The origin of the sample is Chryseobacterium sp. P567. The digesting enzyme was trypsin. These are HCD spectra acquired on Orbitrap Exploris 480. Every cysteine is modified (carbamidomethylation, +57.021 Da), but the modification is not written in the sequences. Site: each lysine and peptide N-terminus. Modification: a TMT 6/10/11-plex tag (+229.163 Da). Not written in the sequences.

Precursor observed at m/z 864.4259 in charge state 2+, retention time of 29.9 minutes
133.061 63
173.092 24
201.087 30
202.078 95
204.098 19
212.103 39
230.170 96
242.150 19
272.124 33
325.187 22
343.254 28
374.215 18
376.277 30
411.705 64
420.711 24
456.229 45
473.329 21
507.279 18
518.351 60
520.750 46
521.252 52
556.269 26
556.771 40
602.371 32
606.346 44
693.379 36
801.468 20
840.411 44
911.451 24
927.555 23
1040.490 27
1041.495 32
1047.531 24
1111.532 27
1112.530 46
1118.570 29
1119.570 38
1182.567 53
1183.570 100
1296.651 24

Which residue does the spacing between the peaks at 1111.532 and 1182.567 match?
Taking the difference yields 71.035, in agreement with alanine (A), residue mass 71.037.

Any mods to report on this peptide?
No, none.

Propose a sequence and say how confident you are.
YNVSMSEAAIQTAN, confident

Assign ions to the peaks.
y1 133.061
y2 204.098
whole tag 230.170
EAA internal 272.124
b2 507.279
b3 606.346
b4 693.379
b6 911.451
b7 1040.490
b7 iso1 1041.495
b8 1111.532
b9 1182.567